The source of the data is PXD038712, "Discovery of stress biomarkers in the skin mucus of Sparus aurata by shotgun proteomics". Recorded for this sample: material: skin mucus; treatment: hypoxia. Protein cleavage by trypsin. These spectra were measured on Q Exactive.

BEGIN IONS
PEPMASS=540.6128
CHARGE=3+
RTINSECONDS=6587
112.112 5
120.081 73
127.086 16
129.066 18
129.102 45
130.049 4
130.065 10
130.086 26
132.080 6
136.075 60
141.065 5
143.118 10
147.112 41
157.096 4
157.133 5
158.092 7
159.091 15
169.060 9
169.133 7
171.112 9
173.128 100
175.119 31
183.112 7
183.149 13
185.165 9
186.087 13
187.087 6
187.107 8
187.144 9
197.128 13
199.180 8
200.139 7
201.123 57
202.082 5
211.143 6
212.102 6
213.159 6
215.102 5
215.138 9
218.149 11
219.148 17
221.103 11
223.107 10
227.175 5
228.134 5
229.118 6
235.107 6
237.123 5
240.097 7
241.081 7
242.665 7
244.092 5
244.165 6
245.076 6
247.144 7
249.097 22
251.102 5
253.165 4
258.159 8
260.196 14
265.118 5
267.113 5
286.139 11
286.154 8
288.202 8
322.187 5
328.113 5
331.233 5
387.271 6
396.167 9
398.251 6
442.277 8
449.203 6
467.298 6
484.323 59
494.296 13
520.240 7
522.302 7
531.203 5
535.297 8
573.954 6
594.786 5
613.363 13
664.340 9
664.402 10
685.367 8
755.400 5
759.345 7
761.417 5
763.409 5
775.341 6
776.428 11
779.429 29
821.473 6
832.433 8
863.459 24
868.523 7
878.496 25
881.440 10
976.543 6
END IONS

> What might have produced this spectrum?
GQEDTILSYEPVIR
Assignment confidence: firm, 99%

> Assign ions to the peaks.
y1 = 175.119 | y2 = 288.202 | y3 = 387.271 | y4 = 484.323 | y4^2 = 242.665 | y5 = 613.363 | y6 = 776.428 | y7 = 863.459 | y8 = 976.543 | b2 = 186.087 | b5 = 531.203 | y4-NH3 = 467.298 | b2-NH3 = 169.060 | a2 = 158.092 | immonium Y = 136.075
Apparently also in the isolation window: SLVDAVYALK [z=2] - y1 = 147.112 | b2 = 201.123 | y2 = 260.196 | y3 = 331.233 | y4 = 494.296 | y6 = 664.402 | y7 = 779.429 | y8 = 878.496